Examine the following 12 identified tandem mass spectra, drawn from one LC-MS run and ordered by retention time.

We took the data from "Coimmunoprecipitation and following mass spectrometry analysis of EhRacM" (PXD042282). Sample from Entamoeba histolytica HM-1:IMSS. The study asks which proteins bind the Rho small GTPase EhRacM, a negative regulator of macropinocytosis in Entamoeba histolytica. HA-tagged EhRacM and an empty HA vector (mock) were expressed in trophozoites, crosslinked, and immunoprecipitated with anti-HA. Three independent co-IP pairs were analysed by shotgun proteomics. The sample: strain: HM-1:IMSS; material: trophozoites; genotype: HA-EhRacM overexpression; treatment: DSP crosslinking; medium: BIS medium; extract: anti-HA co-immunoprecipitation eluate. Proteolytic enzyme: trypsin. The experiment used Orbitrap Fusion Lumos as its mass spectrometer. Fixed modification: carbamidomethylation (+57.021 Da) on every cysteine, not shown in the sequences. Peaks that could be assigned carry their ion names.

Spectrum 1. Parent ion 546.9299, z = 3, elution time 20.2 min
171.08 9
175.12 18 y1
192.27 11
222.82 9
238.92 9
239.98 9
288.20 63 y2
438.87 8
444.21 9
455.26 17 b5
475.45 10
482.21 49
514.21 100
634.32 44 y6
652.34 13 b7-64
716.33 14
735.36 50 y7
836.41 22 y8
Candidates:
1) KPTAGM[+15.9949]NSTTSGSDIR (fairly high)
Modified residues: oxidation on M6
Precursor error: -0.0 ppm

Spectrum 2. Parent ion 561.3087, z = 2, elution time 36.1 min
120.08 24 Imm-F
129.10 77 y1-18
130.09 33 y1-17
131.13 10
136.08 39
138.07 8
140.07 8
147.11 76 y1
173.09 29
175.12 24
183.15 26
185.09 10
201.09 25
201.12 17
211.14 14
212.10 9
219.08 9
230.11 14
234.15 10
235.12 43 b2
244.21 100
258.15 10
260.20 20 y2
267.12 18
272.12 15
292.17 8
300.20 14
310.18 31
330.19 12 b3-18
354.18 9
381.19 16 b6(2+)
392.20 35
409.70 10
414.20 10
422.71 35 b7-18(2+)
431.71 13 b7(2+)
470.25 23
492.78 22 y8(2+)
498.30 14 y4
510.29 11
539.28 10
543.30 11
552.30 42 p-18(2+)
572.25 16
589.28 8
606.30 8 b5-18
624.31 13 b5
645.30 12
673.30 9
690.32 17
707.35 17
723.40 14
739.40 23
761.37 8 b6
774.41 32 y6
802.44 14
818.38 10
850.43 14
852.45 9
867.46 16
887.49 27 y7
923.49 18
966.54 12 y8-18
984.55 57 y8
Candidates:
1) HPLFEHTLK (high)
Modified residues: none
Precursor error: -0.1 ppm

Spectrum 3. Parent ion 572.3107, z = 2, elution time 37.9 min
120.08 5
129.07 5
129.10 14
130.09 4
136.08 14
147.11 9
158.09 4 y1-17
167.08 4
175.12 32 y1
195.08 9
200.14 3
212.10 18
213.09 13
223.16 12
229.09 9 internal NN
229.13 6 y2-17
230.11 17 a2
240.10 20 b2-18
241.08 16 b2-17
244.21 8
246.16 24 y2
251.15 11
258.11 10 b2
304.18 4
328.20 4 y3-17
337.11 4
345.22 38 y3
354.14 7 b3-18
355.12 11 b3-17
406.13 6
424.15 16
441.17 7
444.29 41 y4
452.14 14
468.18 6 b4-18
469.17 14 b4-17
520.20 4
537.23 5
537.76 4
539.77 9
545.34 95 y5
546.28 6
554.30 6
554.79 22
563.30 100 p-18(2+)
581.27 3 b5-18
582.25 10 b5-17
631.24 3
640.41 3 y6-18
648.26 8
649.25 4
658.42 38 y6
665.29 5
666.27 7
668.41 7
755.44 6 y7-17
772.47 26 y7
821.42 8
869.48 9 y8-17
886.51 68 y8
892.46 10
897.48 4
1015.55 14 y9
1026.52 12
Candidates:
1) QENNLTVVAR (high)
Modified residues: none
Precursor error: +2.2 ppm

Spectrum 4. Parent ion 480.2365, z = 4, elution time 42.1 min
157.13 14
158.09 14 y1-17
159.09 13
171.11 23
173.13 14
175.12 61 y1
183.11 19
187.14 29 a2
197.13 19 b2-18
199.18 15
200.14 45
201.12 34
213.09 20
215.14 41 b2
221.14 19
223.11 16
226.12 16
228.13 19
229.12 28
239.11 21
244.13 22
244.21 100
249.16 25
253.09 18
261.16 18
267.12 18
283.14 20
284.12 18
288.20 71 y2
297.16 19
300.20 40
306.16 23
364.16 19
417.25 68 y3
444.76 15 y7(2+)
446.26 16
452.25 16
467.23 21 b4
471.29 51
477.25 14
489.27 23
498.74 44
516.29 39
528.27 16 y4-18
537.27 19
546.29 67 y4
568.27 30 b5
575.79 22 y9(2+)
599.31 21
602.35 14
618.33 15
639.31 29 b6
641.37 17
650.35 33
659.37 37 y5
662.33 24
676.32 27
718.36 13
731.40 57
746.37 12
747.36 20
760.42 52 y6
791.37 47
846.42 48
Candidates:
1) LTHDTAEM[+15.9949]DKTLEELR (high)
Modified residues: oxidation on M8
Precursor error: +1.0 ppm

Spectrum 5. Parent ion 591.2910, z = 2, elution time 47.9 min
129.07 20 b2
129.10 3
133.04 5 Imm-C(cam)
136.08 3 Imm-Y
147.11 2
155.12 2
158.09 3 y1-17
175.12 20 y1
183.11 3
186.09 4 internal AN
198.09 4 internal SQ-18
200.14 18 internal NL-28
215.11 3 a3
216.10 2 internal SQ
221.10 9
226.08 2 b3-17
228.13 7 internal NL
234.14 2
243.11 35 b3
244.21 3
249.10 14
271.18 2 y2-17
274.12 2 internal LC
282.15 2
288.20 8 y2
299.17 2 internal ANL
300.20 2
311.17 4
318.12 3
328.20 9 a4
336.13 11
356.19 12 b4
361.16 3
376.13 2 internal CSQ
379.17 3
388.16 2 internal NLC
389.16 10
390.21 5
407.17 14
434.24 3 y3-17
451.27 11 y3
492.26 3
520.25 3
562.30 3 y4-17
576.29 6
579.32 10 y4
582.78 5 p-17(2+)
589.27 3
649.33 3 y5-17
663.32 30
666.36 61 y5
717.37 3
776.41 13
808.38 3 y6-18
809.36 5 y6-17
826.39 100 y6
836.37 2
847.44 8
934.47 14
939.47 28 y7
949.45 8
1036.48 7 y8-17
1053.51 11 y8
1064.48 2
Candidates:
1) GANLCSQYLR (high)
Modified residues: only the fixed ones
Precursor error: +1.3 ppm

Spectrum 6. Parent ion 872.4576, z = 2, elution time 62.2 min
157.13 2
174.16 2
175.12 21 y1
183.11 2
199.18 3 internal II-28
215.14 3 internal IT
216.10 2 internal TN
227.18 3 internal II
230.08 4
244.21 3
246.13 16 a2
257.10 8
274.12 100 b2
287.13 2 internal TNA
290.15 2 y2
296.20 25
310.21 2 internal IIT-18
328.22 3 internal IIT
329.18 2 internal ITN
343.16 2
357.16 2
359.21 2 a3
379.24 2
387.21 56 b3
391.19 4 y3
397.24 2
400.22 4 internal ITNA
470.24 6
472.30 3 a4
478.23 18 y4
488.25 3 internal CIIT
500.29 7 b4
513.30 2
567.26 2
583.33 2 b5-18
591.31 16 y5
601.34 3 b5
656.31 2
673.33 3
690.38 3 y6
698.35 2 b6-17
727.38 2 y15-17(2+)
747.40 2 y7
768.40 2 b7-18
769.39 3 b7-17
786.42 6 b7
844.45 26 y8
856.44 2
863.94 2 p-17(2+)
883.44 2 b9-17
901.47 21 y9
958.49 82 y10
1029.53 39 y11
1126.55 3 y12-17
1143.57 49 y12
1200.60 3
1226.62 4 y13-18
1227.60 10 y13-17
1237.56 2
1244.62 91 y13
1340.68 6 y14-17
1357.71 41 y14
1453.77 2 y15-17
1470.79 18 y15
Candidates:
1) LCIITNAGGPGVISTDR (high)
Modified residues: only the fixed ones
Precursor error: +1.2 ppm

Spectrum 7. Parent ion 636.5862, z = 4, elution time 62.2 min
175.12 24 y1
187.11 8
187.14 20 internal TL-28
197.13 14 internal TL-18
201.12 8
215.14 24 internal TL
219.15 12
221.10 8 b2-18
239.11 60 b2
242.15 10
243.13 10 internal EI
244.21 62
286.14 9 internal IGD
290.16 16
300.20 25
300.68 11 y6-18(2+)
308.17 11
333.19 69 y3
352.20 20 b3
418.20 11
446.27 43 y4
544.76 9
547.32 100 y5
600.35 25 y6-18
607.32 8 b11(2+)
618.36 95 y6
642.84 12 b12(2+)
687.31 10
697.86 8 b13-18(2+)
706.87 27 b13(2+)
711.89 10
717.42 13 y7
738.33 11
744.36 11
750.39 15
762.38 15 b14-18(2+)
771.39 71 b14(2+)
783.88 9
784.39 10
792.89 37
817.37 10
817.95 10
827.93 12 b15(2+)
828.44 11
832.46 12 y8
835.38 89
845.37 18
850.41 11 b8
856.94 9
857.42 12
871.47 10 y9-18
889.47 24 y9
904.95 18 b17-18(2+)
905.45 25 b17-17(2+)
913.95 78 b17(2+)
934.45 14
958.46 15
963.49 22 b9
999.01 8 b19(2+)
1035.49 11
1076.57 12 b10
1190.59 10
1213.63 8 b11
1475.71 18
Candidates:
1) HTLPSGQEIIHAQEIGDVATIGTR (high)
Modified residues: none
Precursor error: +0.7 ppm

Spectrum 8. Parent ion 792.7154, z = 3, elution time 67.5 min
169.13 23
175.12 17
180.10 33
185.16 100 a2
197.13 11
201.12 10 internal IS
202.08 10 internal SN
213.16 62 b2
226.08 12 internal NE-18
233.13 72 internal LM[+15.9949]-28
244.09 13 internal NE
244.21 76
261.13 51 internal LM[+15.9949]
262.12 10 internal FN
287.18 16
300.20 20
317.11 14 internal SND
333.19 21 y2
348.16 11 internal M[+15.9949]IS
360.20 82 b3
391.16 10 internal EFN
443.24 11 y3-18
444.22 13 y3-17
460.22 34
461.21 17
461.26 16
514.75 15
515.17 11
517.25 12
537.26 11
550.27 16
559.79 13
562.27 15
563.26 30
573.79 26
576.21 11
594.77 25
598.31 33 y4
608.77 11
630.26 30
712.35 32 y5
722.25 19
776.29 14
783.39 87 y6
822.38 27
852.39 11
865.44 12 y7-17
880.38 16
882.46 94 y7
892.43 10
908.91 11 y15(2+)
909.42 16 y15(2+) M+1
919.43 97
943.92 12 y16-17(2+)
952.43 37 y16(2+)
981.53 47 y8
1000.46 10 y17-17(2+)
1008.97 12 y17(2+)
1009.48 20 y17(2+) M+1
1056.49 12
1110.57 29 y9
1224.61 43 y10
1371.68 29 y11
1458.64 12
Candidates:
1) VLM[+15.9949]ISNDSEFNEVVANHQWK (high)
Modified residues: oxidation on M3
Precursor error: +1.2 ppm

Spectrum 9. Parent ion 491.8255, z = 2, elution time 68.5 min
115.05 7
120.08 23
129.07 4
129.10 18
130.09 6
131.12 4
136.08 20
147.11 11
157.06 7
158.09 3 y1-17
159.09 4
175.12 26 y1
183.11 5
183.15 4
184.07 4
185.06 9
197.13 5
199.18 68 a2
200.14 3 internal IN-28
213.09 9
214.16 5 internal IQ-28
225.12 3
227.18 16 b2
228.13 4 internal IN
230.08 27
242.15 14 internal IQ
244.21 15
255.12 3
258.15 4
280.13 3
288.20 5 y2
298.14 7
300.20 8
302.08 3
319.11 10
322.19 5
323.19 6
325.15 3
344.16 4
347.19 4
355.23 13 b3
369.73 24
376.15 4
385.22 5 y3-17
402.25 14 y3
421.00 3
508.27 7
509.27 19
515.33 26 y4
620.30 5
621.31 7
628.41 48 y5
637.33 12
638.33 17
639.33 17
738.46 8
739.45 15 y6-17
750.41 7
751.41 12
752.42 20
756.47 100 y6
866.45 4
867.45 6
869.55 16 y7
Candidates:
1) IIQLINLR (high)
Modified residues: none
Precursor error: +3.0 ppm

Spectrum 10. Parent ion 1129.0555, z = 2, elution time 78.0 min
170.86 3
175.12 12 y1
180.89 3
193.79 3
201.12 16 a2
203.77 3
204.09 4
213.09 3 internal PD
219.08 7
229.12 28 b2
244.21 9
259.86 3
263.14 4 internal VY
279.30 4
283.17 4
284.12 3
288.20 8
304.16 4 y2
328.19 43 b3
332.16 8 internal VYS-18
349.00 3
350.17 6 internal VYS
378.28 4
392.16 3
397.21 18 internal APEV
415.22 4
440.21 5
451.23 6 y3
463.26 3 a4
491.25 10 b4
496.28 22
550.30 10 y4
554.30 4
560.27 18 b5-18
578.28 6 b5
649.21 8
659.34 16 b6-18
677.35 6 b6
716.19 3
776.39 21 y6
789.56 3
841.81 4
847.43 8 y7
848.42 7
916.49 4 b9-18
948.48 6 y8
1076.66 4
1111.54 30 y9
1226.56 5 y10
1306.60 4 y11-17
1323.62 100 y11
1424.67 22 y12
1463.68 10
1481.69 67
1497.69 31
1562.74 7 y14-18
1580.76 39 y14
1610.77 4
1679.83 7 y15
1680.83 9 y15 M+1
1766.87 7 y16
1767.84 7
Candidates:
1) DLVYSVVGTPDYTAPEVFER (high)
Modified residues: none
Precursor error: +0.6 ppm

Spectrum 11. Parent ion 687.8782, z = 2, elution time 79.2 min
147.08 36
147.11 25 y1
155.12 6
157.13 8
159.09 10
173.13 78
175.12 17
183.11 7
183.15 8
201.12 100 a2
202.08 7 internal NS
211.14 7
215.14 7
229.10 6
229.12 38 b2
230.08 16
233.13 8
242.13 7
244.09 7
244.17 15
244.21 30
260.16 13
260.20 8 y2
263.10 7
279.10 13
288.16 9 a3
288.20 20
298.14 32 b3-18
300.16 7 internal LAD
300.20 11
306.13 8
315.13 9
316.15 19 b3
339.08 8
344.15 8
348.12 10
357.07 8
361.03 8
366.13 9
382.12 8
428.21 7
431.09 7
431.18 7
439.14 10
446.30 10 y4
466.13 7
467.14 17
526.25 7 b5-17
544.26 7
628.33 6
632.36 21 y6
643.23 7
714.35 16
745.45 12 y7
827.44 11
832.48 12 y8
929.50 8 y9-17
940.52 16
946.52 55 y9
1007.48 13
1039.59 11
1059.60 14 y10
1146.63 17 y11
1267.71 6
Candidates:
1) DLSLNSLADSVIK (high)
Modified residues: none
Precursor error: +1.2 ppm

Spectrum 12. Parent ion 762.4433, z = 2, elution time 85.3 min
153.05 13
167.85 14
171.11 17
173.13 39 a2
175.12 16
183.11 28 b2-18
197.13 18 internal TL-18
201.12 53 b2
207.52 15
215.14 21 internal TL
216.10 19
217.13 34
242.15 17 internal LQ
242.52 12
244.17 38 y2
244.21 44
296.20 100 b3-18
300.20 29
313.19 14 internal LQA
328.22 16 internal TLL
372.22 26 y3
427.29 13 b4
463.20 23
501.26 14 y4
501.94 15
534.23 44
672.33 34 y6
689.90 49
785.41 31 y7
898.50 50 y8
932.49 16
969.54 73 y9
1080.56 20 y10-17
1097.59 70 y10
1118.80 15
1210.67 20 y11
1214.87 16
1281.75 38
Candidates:
1) VTLLQALLNGEQPK (high)
Modified residues: none
Precursor error: +0.1 ppm